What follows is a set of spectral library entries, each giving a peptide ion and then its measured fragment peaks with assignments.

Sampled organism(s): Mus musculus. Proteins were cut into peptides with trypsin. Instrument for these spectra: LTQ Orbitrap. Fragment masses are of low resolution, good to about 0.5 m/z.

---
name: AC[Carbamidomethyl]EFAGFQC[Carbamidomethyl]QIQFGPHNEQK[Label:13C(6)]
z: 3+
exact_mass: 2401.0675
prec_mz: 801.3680
moz: [331.1,379.8,391.2,408.1,419.2,444.9,476.3,492.4,573.9,578.9,584.6,585.3,592.2,602.2,603.2,609.1,620.3,700.3,745.0,746.2,749.3,755.9,756.6,758.6,761.0,765.2,766.3,767.4,769.7,770.6,777.4,778.9,780.0,783.4,784.3,788.5,789.4,790.2,792.0,792.8,883.9,911.0,912.3,913.0,945.8,947.8,948.6,1020.1,1021.3,1022.3,1076.3,1077.1,1080.3,1085.8,1086.7,1087.6,1088.3,1089.4,1090.4,1125.6,1130.5,1183.4,1270.2,1441.2]
intensity: [6,6,10,6,7,6,6,11,8,6,7,13,7,40,7,10,31,7,7,7,6,7,12,21,13,30,20,7,20,18,28,87,12,79,39,8,11,6,43,7,21,10,76,15,7,49,7,13,65,9,6,18,8,100,13,6,6,7,10,7,7,9,7,6]
ann: ["y5++","y6++",null,"y7++",null,null,null,null,null,null,null,null,null,"y10++",null,null,null,null,null,"y12++",null,null,null,"y6",null,"b7-H2O",null,null,null,null,null,null,null,"b7","b7 13C",null,null,null,null,null,"y14++",null,"y15++",null,null,"y16++",null,null,"y17++",null,null,"y18-H2O++",null,"y18++",null,null,null,null,"y9","b19++",null,null,null,null]
Chance of being right: 0.99